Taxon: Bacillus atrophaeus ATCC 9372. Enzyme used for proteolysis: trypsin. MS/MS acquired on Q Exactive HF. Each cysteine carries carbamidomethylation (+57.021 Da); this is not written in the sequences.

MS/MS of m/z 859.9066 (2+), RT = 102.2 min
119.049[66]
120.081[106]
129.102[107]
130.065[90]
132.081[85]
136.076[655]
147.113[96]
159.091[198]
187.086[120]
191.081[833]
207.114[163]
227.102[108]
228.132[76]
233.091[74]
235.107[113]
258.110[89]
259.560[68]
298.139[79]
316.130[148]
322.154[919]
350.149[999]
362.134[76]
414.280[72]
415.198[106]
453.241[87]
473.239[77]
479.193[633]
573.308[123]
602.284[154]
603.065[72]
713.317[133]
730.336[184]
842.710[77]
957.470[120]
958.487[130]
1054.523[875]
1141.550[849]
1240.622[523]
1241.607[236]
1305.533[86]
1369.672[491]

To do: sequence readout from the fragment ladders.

The neutral mass of the precursor (m/z 859.9066, 2+) is 1717.799 Da.

With water plus a proton (19.018) as the starting point, the y ladder from the C-terminus reads:
y1 147.113: +128.095 = K
y3 473.239: +326.126 = tentatively Y + Y
y4 602.284: +129.045 = E
y5 730.336: +128.052 = Q
y7 957.470: +227.134 = a gap that may be A + R, or L/I + N, or Q + V (this step gives no order)
y8 1054.523: +97.053 = P
y9 1141.550: +87.027 = S
y10 1240.622: +99.072 = V
y11 1369.672: +129.050 = E
From the last y ion up to MH+: 349.13 = a gap that may be W + Y (this step gives no order)

Starting from a proton (1.007), the b series reads from the N-terminus:
b2 350.149: +349.142 = a gap that may be W + Y (this step gives no order)
b3 479.193: +129.044 = E

So far the sequence reads (349.142 Da)EVSP(227.134 Da)QE(326.126 Da)K, with masses in place of the unread parts.

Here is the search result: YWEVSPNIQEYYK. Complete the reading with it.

Gap 349.142 -> YW (349.143)
Gap 227.134 -> NI (227.127)
Gap 326.126 -> YY (326.127)
Its calculated mass is 1717.799 Da, and the precursor gives 1717.799.

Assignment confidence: 0.99
Annotated peaks: 350.149 [b2] | 322.154 [a2] | 1054.523 [y8] | 1141.550 [y9] | 136.076 [imm Y] | 479.193 [b3] | 1240.622 [y10] | 1369.672 [y11] | 159.091 [imm W] | 730.336 [y5] | 602.284 [y4] | 316.130 [int WE] | 713.317 [y5-NH3] | 957.470 [y7] | 129.102 [y1-H2O] | 415.198 [int WEV] | 147.113 [y1] | 258.110 [int QE] | 473.239 [y3] | 228.132 [int NI]